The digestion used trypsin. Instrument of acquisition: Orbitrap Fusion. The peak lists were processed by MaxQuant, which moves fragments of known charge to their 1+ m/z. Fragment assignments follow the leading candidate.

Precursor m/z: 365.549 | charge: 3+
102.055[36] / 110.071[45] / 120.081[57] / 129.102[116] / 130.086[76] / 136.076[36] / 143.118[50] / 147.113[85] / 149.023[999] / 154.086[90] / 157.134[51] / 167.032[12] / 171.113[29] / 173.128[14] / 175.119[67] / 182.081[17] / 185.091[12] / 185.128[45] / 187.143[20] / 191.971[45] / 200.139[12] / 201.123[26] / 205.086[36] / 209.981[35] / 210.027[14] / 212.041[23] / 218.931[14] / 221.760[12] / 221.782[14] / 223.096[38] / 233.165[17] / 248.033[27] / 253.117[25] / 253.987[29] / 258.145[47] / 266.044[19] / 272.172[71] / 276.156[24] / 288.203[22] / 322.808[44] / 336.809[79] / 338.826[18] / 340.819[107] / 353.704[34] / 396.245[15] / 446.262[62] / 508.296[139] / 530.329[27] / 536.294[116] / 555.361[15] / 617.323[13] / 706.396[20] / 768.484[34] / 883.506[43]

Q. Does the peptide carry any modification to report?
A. No modifications to list.

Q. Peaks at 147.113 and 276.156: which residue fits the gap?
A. The step is 129.043; glutamate (E) has residue mass 129.043 and matches it.

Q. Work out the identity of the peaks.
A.
102.055  Imm-E
110.071  Imm-H
129.102  y1-H2O+
130.086  y1-NH3+
147.113  y1+
258.145  y2-H2O+
276.156  y2+
353.704  b6++
446.262  y4+
508.296  a4+
536.294  b4+
706.396  b6+

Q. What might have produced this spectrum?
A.
1. LREHLGIEK, 0.99